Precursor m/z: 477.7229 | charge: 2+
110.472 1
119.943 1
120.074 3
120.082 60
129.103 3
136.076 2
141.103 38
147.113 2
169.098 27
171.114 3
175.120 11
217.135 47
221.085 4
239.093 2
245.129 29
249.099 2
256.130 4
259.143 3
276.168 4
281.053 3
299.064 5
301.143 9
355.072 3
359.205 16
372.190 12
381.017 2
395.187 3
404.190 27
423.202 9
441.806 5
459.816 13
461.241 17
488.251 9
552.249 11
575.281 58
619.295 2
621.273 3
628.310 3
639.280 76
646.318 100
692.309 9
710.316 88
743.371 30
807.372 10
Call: FPASEM[+15.9949]TR (99%)
Mods: oxidation on M6
Molecular formula: C40H63N11O14S
Calculated mass: 953.4277 Da
Share of listed intensity explained: 89%
From protein: Endoplasmic reticulum resident protein 29 (ERP29, P30040)
Species: Homo sapiens
Order not fixed by the main ion series: none
Ion assignments: 120.082 F immonium, 141.103 int(PA-CO), 169.098 int(PA), 175.120 y1, 217.135 a2, 245.129 b2, 256.130 int(PAS), 259.143 y2-NH3, 276.168 y2, 359.205 y3-CH4SO, 372.190 y7-CH4SO++, 395.187 y7-H2O++, 404.190 y7++, 423.202 y3, 488.251 y4-CH4SO, 552.249 y4, 575.281 y5-CH4SO, 621.273 y5-H2O, 639.280 y5, 646.318 y6-CH4SO, 692.309 y6-H2O, 710.316 y6, 743.371 y7-CH4SO, 807.372 y7

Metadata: Species: Homo sapiens. How were the ions fragmented? By HCD.